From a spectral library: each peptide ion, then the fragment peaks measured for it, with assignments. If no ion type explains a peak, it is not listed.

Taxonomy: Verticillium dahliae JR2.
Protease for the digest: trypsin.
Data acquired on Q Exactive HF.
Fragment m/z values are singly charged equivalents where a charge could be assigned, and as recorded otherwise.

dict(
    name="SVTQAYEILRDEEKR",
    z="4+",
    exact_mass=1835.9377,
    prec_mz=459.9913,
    data=[(136.076,22,"immonium Y"),(159.113,66,"a2"),(169.098,2,"b2-H2O"),(175.119,18,"y1"),(187.108,17,"b2"),(201.122,2,"int(VT)"),(207.114,6,"int(AY-CO)"),(212.103,3,"int(TQ-H2O)"),(230.112,14,"int(TQ)"),(235.108,3,"int(AY)"),(265.120,1,"int(YE-CO)"),(293.113,2,"int(YE)"),(301.151,5,"int(TQA)"),(303.214,20,"y2"),(398.207,1,"b4-H2O"),(432.259,1,"y3"),(469.238,2,"b5-H2O"),(561.299,6,"y4"),(702.370,1,"y11-H2O++"),(702.865,3,"y11-NH3++"),(775.403,4,"y12++"),(945.509,17,"y7"),(1058.597,27,"y8"),(1169.622,10,"y9-H2O"),(1187.639,39,"y9"),(1350.699,41,"y10"),(1421.740,100,"y11"),(1531.783,17,"y12-H2O")]
)
Confidence: secure, 99%

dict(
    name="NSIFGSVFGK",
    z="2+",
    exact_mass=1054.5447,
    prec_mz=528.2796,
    data=[(84.081,6,"immonium K-NH3"),(86.097,84,"immonium L/I"),(87.056,16,"a1"),(120.081,30,"immonium F"),(129.102,17,"y1-H2O"),(130.086,2,"y1-NH3"),(147.113,13,"y1"),(173.129,18,"int(SI-CO)"),(174.087,49,"a2"),(184.072,21,"b2-H2O"),(185.055,2,"b2-NH3"),(186.124,9,"y2-H2O"),(187.108,3,"y2-NH3"),(201.123,8,"int(SI)"),(202.082,63,"b2"),(204.134,30,"y2"),(205.098,2,"int(FG)"),(292.129,7,"int(FGS)"),(297.156,32,"b3-H2O"),(298.140,7,"b3-NH3"),(315.166,33,"b3"),(351.203,61,"y3"),(391.197,8,"int(FGSV)"),(450.273,7,"y4"),(537.301,4,"y5"),(594.325,46,"y6"),(741.395,100,"y7"),(854.482,14,"y8")]
)
Confidence: secure, 99%

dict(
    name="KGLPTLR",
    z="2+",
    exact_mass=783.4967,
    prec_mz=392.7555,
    data=[(70.066,4,"immonium P"),(84.081,100,"immonium K-NH3"),(86.097,13,"immonium L/I"),(101.108,6,"a1"),(158.092,2,"y1-NH3"),(168.114,4,"b2-H2O"),(169.097,15,"b2-NH3"),(175.119,16,"y1"),(186.124,6,"b2"),(243.655,3,"y4++"),(271.177,2,"y2-NH3"),(271.213,4,"a3"),(281.197,6,"b3-H2O"),(282.181,6,"b3-NH3"),(299.207,8,"b3"),(389.251,3,"y3"),(468.293,3,"y4-H2O"),(469.278,7,"y4-NH3"),(486.304,68,"y4"),(599.387,10,"y5"),(656.409,60,"y6"),(784.502,19,"precursor")]
)
Confidence: secure, 99%

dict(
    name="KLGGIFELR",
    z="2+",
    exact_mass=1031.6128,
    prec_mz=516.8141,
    data=[(84.045,2,"immonium E-H2O"),(84.081,83,"immonium K-NH3"),(86.097,50,"immonium L/I"),(101.107,7,"a1"),(102.055,3,"immonium E"),(120.081,23,"immonium F"),(143.118,28,"int(LG-CO)"),(158.093,4,"y1-NH3"),(171.113,7,"int(LG)"),(175.119,26,"y1"),(224.176,6,"b2-H2O"),(225.159,5,"b2-NH3"),(228.134,4,"int(LGG)"),(242.186,7,"b2"),(271.175,2,"y2-NH3"),(277.116,2,"int(FE)"),(288.203,25,"y2"),(507.806,2,"precursor-H2O++"),(564.310,7,"y4"),(734.414,6,"y6"),(791.441,100,"y7"),(904.526,59,"y8")]
)
Confidence: secure, 99%